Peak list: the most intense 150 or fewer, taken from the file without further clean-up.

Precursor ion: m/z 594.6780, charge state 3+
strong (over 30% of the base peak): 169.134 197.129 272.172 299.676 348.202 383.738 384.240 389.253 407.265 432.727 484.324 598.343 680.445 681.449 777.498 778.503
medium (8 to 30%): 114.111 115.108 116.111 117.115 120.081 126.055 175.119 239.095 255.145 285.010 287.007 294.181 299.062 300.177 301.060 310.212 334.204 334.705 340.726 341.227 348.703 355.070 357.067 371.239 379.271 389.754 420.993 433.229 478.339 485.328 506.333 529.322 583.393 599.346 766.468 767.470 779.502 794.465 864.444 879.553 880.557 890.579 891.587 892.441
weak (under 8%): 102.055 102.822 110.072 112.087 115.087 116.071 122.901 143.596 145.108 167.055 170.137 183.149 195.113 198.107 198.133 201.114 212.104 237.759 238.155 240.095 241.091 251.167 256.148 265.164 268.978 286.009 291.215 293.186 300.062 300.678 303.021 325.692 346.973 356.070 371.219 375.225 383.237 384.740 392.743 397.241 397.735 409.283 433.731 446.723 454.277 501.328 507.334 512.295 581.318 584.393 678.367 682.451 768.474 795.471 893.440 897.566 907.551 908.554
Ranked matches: {"[iTRAQ4plex]-RVES[Phospho]PVLPPVLVPR": "99%"}
Mods: an iTRAQ 4-plex tag on the N-terminus and phosphorylation on S4; Theoretical neutral mass: 1781.0086 Da; Precursor error: +2.0 ppm; Intensity explained: 67%; Bond coverage: 9 of 13; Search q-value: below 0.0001; Residues the ladder does not order: R1-E3, S4-V6
What each peak is:
ion	m/z
immonium E	102.055
immonium R-NH3	112.087
tag reporter	114.111
tag reporter	115.108
tag reporter	116.111
tag reporter	117.115
cleaved tag	145.108
internal-PV-CO	169.134
internal-PV-CO M+1	170.137
y(1)	175.119
internal-PP	195.113
internal-PV	197.129
internal-PV M+1	198.133
y(2)-NH3	255.145
y(2)-NH3 M+1	256.148
b(3)^2	265.164
y(2)	272.172
internal-PPV	294.181
b(4)-H3PO4^2	299.676
b(4)-H3PO4^2 M+1	300.177
b(4)-H3PO4^2 M+2	300.678
internal-PVL	310.212
y(6)^2	340.726
y(6)^2 M+1	341.227
b(5)-H3PO4^2	348.202
b(5)-H3PO4^2 M+1	348.703
y(3)	371.239
y(7)^2	389.253
y(7)^2 M+1	389.754
b(6)-H3PO4^2	397.735
internal-PVLP	407.265
internal-PVLV	409.283
b(6)^2	446.723
b(7)-H3PO4^2	454.277
y(4)	484.324
y(4) M+1	485.328
a(3)	501.328
internal-PPVLV	506.333
internal-PPVLV M+1	507.334
b(3)-NH3	512.295
b(3)	529.322
y(5)	583.393
y(5) M+1	584.393
b(4)-H3PO4	598.343
b(4)-H3PO4 M+1	599.346
y(6)	680.445
y(6) M+1	681.449
y(6) M+2	682.451
y(7)	777.498
y(7) M+1	778.503
y(7) M+2	779.502
b(6)-H3PO4	794.465
b(6)-H3PO4 M+1	795.471
a(6)	864.444
y(8)	890.579
y(8) M+1	891.587
b(6)	892.441
b(6) M+1	893.440
b(7)-H3PO4	907.551
b(7)-H3PO4 M+1	908.554

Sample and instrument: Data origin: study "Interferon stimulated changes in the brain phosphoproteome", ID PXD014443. The sample material stems from Mus musculus. The study asks how type I interferon (IFN-α) changes protein phosphorylation in the brain. Primary mouse microglia and astrocytes were treated with IFN-α for 0, 5, 15 and 30 min, and cerebella of transgenic GIFN39 mice with brain-targeted IFN-α production were compared with wild-type mice. Conditions were multiplexed with isobaric labels, and peptides were split into phospho-enriched and non-phosphorylated populations with HILIC fractionation. Recorded for this sample: material: primary astrocytes; extract: singly phosphorylated peptides; fraction: 2. Peptides were generated by digestion with trypsin. Spectra from Q Exactive.